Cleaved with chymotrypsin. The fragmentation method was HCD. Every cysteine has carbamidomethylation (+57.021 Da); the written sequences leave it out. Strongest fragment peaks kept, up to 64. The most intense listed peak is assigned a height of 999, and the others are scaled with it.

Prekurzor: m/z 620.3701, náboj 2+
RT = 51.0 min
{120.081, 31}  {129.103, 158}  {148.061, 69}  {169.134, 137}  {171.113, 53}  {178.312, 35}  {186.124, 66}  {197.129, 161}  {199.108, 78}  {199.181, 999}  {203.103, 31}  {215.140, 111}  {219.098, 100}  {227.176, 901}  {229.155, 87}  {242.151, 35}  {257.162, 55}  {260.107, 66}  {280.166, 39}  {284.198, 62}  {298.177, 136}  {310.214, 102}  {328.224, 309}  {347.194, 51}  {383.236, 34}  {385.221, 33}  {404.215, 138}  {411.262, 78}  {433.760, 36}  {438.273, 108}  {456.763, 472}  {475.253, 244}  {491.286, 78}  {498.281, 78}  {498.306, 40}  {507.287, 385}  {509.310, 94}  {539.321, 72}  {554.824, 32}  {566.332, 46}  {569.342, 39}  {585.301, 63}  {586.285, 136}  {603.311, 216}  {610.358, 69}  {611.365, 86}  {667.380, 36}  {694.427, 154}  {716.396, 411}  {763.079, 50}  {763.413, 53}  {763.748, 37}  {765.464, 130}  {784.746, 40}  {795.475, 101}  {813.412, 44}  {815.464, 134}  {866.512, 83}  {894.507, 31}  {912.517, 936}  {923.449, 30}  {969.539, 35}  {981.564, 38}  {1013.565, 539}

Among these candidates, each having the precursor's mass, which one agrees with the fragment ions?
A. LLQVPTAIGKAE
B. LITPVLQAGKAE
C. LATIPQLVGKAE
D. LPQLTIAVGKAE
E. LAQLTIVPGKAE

Answer: B, LITPVLQAGKAE.

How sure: confident, 99%
Peak labels: 148.06 -> y1, 219.10 -> y2, 347.19 -> y3, 404.22 -> y4, 475.25 -> y5, 603.31 -> y6, 716.40 -> y7, 815.46 -> y8, 912.52 -> y9, 456.76 -> y9(2+), 1013.57 -> y10, 507.29 -> y10(2+), 227.18 -> b2, 328.22 -> b3, 585.30 -> y6-H2O, 586.29 -> y6-NH3, 894.51 -> y9-H2O, 498.28 -> y10-H2O(2+), 554.82 -> y11-H2O(2+), 310.21 -> b3-H2O, 199.18 -> a2, 611.37 -> parent-H2O(2+), 169.13 -> internal PV-CO, 171.11 -> internal TP-CO, 186.12 -> internal GK, 197.13 -> internal PV, 199.11 -> internal TP, 215.14 -> internal IT, 242.15 -> internal LQ, 257.16 -> internal AGK, 280.17 -> internal TPV-H2O, 298.18 -> internal TPV, 385.22 -> internal QAGK, 411.26 -> internal ITPV, 438.27 -> internal PVLQ, 509.31 -> internal PVLQA, 566.33 -> internal PVLQAG